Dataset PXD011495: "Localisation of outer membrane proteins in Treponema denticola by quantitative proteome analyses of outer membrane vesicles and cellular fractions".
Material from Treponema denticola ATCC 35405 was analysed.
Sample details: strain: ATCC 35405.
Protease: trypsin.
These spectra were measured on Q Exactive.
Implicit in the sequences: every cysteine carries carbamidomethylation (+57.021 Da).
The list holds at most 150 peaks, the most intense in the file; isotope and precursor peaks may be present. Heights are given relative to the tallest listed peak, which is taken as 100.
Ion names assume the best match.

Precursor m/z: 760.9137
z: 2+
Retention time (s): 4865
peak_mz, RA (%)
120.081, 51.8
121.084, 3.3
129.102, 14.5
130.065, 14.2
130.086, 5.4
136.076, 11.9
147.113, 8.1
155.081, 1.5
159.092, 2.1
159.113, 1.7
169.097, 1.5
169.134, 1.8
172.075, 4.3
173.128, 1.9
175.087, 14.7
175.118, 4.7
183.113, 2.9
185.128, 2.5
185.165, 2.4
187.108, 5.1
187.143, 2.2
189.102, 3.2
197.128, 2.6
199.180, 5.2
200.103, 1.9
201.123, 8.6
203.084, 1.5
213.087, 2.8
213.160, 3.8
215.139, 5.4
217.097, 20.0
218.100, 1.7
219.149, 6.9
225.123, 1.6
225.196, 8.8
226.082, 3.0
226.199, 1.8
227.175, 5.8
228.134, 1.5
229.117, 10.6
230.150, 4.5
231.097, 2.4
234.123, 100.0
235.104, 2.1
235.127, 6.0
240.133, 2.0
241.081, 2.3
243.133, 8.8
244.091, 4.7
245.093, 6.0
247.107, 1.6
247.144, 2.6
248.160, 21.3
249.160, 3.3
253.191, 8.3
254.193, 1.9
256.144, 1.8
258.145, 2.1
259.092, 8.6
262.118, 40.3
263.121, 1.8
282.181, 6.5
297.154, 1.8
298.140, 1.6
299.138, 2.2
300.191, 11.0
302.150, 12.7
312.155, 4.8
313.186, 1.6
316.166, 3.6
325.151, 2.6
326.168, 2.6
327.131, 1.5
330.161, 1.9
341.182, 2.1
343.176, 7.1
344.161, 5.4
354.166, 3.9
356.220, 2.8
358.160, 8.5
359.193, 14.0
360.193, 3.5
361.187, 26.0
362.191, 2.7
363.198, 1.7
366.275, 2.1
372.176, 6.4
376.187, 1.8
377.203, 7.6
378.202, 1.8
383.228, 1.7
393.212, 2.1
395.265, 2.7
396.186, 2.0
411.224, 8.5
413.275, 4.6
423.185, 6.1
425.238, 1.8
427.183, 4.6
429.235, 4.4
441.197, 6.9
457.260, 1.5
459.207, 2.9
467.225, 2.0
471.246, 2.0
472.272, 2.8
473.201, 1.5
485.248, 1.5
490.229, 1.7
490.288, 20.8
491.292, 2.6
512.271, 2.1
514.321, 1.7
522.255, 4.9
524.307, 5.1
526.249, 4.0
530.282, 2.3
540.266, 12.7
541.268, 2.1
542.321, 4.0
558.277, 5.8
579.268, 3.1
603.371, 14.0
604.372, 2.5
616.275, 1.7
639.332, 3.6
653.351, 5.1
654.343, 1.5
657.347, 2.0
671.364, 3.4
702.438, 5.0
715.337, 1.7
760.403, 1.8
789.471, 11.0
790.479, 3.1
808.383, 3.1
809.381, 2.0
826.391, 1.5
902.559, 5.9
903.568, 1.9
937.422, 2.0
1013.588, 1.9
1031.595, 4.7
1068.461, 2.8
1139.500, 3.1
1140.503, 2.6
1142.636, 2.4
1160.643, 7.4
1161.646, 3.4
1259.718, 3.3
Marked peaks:
147.113,y1 +K
248.160,y2 +T
377.203,y3 +E
490.288,y4 +L
603.371,y5 +I
702.438,y6 +V
789.471,y7 +S
902.559,y8 +L
1031.595,y9 +E
1160.643,y10 +E
1259.718,y11 +V
262.118,b2 +NF
361.187,b3 +V
490.229,b4 +E
129.102,y1-H2O
130.086,y1-NH3
230.150,y2-H2O
359.193,y3-H2O
472.272,y4-H2O
1013.588,y9-H2O
1142.636,y10-H2O
245.093,b2-NH3
343.176,b3-H2O
344.161,b3-NH3
473.201,b4-NH3
234.123,a2
159.113,int SV-CO
169.097,int SV-H2O
173.128,int LS-CO
183.113,int LS-H2O
185.165,int VI-CO
187.108,int SV
199.180,int IL-CO
201.123,int LS
213.087,int ET-H2O
213.160,int VI
215.139,int EL-CO
219.149,int FV-CO
225.123,int EL-H2O
227.175,int IL
229.117,int VE
231.097,int ET
241.081,int EE-H2O
243.133,int EL
247.144,int FV
259.092,int EE
282.181,int LSV-H2O
300.191,int LSV
354.166,int EEL-H2O
356.220,int ILE
358.160,int VEE
372.176,int EEL
376.187,int FVE
413.275,int LSVI
429.235,int ELSV
459.207,int EELS
471.246,int VEEL
120.081,imm(F)
121.084,imm(F) iso1
235.127,a2 iso1
263.121,b2 iso1
360.193,y3-H2O iso1
362.191,b3 iso1
378.202,y3 iso1
491.292,y4 iso1
604.372,y5 iso1
790.479,y7 iso1
903.568,y8 iso1
1161.646,y10 iso1
Proposed sequence: NFVEELSVILETK (confidence 99%)
Precursor error: -0.3 ppm; Intensity explained: 65%; Bonds covered: 11 of 12; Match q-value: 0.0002; Protein's organism: Treponema denticola